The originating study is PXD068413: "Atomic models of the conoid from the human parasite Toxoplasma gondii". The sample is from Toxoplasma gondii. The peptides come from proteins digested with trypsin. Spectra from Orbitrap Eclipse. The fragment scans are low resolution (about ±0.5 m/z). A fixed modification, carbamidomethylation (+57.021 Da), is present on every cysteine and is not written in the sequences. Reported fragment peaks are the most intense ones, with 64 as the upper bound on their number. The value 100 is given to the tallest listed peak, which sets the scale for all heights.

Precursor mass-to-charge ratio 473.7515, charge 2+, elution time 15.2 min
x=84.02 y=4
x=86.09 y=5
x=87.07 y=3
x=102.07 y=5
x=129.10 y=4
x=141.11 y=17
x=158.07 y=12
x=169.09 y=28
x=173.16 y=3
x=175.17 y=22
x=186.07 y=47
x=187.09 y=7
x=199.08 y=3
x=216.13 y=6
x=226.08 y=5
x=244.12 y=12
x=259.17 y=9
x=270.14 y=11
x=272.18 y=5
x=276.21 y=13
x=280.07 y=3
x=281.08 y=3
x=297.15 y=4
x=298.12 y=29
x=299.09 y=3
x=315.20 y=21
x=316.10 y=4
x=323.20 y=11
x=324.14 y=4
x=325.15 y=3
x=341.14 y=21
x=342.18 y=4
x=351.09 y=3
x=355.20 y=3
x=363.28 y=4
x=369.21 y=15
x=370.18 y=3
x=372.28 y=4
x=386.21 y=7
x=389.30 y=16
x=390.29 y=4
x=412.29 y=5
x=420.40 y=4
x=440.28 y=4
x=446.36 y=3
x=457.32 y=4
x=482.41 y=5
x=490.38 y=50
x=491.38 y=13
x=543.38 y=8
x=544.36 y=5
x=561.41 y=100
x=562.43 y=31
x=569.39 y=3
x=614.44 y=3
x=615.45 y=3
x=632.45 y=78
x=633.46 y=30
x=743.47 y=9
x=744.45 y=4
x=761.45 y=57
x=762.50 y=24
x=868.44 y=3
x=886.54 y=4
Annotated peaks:
| m/z | ion |
|---|---|
| 175.17 | y1 |
| 276.21 | y2 |
| 389.30 | y3 |
| 490.38 | y4 |
| 561.41 | y5 |
| 632.45 | y6 |
| 761.45 | y7 |
| 186.07 | b2 |
| 315.20 | b3 |
| 386.21 | b4 |
| 457.32 | b5 |
| 259.17 | y2-NH3 |
| 543.38 | y5-H2O |
| 614.44 | y6-H2O |
| 743.47 | y7-H2O |
| 169.09 | b2-NH3 |
| 297.15 | b3-H2O |
| 298.12 | b3-NH3 |
| 369.21 | b4-NH3 |
| 440.28 | b5-NH3 |
| 158.07 | a2 or y1-NH3 |
| 86.09 | Imm-L/I |
| 370.18 | b4-NH3 iso1 |
| 390.29 | y3 iso1 |
| 491.38 | y4 iso1 |
| 562.43 | y5 iso1 |
| 633.46 | y6 iso1 |
| 762.50 | y7 iso1 |
Possible identities: {"ANEAATLTR": 0.99}
Mods: none; Formula: C38H67N13O15; Explained intensity: 77%; Bonds covered: 7 of 8; From protein: Uncharacterized protein (TGME49_239300, S8GG84); Protein's organism: Toxoplasma gondii; Observed mass: 945.488 Da; Residues whose order the peaks leave open: A1-N2